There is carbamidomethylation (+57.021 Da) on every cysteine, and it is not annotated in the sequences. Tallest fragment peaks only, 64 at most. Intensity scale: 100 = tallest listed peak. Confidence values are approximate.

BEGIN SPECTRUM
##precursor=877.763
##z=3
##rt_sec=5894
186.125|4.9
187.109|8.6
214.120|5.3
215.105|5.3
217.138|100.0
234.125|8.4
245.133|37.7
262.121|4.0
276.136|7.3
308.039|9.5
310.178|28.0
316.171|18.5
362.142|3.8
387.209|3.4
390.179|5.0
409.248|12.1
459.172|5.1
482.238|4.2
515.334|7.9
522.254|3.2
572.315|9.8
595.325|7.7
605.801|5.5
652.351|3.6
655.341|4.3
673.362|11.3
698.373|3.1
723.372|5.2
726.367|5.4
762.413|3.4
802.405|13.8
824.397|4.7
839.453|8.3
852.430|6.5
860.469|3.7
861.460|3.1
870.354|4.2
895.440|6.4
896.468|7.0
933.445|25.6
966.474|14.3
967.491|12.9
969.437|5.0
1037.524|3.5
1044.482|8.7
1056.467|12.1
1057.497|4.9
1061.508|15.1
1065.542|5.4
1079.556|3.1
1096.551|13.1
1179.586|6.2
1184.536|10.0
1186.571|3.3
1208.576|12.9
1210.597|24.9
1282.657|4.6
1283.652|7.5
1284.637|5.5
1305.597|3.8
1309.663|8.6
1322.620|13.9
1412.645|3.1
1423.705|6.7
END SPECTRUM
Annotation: y2+ at 310.178; y3+ at 409.248; y4+ at 572.315; y5+ at 673.362; y6+ at 802.405; y7+ at 933.445; y8+ at 1061.508; y9+ at 1208.576; y10+ at 1322.620; b2+ at 245.133; b3+ at 316.171; b4+ at 387.209; b7+ at 726.367; b8+ at 839.453; b9+ at 896.468; b11+ at 1096.551; b12+ at 1210.597; b12++ at 605.801; b13+ at 1309.663; b13++ at 655.341; b14+ at 1423.705; y8-NH3+ at 1044.482; y8-H2O++ at 522.254; y10-NH3+ at 1305.597; a2+ at 217.138; a7+ at 698.373; internal-NV-CO at 186.125; internal-NV at 214.120; internal-NF-CO at 234.125; internal-NF at 262.121; internal-FQ at 276.136; internal-MET at 362.142; internal-NFQ at 390.179
First choice: MLAATTHLGAENVNFQMETYVYK
P(correct): 0.99
Other candidates: none found
Mods: none
Chemical formula: C117H179N29O36S2
Matched intensity: 70%
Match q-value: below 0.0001
Order not shown by the fragments: M1-L2, T5-H7, A10-E11, Y22-K23

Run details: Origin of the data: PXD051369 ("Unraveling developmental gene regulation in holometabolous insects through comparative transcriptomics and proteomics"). The origin of the sample is Bombyx mori. Recorded for this sample: material: whole animal; time: egg, freshly laid (white); stage: egg. Enzyme: trypsin. Instrument: Orbitrap Exploris 480 (fragmentation by HCD).